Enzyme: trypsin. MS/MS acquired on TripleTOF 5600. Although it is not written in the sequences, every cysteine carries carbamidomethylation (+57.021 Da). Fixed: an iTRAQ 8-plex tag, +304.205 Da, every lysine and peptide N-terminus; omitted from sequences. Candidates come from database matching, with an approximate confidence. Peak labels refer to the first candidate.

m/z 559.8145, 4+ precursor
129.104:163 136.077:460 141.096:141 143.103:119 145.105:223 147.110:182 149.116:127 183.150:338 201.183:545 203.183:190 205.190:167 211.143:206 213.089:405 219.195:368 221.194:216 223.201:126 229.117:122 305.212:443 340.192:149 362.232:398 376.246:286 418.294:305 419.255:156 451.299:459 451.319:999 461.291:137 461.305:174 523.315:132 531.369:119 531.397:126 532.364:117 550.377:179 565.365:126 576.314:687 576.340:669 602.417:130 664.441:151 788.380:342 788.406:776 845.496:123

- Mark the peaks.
  451.319 [y1], 788.406 [b5], 576.340 [b3], 305.212 [whole tag], 362.232 [b1], 550.377 [y2], 461.305 [b2], 664.441 [y3]

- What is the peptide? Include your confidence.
  GVDPDLAPLENFNVK
Estimated confidence: 0.99
Other contenders: nothing close

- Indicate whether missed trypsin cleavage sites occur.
  None.

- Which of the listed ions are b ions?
  b1, b2, b3 and b5.

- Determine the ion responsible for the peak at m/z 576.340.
  The peak at m/z 576.340 belongs to b3, i.e. the first 3 residues (GVD), charge 1+.

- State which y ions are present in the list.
  y1, y2 and y3.